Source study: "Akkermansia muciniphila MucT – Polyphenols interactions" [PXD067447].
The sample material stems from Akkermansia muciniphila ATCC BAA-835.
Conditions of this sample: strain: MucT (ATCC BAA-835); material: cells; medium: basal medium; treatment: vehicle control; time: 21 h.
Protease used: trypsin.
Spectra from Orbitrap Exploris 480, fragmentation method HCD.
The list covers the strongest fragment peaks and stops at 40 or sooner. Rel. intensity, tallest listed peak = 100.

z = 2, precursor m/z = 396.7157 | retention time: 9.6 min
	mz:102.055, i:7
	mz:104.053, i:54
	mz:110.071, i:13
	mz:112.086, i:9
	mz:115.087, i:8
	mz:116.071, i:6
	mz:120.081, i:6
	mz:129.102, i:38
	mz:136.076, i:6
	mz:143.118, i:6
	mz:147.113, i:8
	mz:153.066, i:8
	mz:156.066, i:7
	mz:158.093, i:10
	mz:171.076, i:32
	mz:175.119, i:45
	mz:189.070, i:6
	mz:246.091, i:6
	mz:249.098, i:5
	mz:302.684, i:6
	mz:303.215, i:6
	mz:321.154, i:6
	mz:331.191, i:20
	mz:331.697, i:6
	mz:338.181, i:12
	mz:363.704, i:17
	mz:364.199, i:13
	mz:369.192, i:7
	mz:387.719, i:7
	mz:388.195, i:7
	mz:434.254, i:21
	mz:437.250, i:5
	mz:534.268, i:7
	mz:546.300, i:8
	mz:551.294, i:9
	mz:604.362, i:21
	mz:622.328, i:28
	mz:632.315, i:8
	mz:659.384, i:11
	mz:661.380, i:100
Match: MGGIMKR - near certain, 99%
Calculated mass: 791.4146 Da; Precursor error: +2.8 ppm; Protein match: Proton-translocating NADH-quinone oxidoreductase, chain L (Amuc_1606, B2ULN9); Protein positions: 361-367; Organism: Akkermansia muciniphila; Precursor neutral mass: 791.417 Da; Order not fixed by the main ion series: none
Peak identities: 175.119 (y1) | 303.215 (y2) | 434.254 (y3) | 604.362 (y5) | 302.684 (y5++) | 661.380 (y6) | 331.191 (y6++) | 189.070 (b2) | 246.091 (b3) | 158.093 (y1-NH3) | 104.053 (immonium M) | 112.086 (immonium R-NH3)